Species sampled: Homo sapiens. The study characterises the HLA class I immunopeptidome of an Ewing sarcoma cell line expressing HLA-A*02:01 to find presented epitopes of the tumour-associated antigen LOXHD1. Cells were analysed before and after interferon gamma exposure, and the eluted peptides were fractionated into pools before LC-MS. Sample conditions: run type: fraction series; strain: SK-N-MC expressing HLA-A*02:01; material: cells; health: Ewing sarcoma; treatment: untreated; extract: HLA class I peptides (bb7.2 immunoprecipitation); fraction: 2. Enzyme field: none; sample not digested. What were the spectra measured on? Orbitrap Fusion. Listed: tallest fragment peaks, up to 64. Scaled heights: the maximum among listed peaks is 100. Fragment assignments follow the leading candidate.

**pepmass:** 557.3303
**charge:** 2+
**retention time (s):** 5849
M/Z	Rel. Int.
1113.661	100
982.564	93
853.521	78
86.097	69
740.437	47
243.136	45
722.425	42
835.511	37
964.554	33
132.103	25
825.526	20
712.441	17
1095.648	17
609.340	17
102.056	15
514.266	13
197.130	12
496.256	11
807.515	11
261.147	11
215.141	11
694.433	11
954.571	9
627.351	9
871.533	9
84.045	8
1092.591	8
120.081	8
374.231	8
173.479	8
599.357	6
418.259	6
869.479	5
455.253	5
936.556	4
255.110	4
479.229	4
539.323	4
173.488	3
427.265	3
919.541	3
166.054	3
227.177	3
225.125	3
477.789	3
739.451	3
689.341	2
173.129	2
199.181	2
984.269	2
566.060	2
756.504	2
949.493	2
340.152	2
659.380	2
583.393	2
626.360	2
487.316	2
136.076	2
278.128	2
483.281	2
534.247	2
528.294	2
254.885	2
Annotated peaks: immonium E-H2O at 84.045 | immonium L/I at 86.097 | a1 at 102.056 | y1 at 132.103 | LL-CO internal at 199.181 | a2 at 215.141 | b2-H2O at 225.125 | LL internal at 227.177 | b2 at 243.136 | y2 at 261.147 | b3-H2O at 340.152 | y3 at 374.231 | b7-H2O++ at 418.259 | b7++ at 427.265 | y4 at 487.316 | b4-H2O at 496.256 | b4 at 514.266 | a5 at 599.357 | b5-H2O at 609.340 | b5 at 627.351 | a6 at 712.441 | b6-H2O at 722.425 | b6 at 740.437 | y6 at 756.504 | a7 at 825.526 | b7-H2O at 835.511 | b7 at 853.521 | y7 at 871.533 | a8 at 954.571 | b8-H2O at 964.554 | b8 at 982.564 | precursor at 1113.661
Proposed peptides:
1. ELDRLLLEL, 99%
Chemical formula: C50H88N12O16
Cleavages seen: 7 of 8
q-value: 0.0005
Protein's organism: Homo sapiens
Precursor neutral mass: 1112.646 Da
Order not fixed by the main ion series: E1-L2